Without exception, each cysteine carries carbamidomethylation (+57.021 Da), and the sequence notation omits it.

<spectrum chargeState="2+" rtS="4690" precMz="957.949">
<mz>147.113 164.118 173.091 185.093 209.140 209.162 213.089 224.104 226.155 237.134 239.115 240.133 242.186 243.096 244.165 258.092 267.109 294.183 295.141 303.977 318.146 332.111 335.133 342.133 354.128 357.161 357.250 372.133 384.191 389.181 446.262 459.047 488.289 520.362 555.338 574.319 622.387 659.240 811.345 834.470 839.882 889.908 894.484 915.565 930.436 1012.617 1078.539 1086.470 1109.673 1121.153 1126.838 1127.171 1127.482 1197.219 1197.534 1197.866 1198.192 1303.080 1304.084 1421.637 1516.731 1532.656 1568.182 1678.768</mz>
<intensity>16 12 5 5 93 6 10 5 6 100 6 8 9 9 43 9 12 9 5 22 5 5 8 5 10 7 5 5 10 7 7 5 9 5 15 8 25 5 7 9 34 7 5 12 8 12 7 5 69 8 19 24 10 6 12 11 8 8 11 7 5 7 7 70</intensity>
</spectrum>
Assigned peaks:
147.11  y1+
446.26  y4+
574.32  y5+
834.47  y7+
1078.54  y9+
1678.77  y14+
839.88  y14++
237.13  b2+
209.14  a2+
357.16  internal-VPC
What it could be:
- HVPCVEDEDFIQALDK | very likely, 90%
Formula: C83H127N21O29S
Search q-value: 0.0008
Protein: Regulator of nonsense transcripts 2 (UPF2, A0A3Q1LRF2)
Residues: 1112-1127

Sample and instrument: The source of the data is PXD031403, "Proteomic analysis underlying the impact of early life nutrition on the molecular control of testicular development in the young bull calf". The origin of the sample is Bos taurus. Conditions of this sample: material: testes parenchyma. The protease here was trypsin. Fragmentation was carried out by HCD, with Q Exactive as the instrument.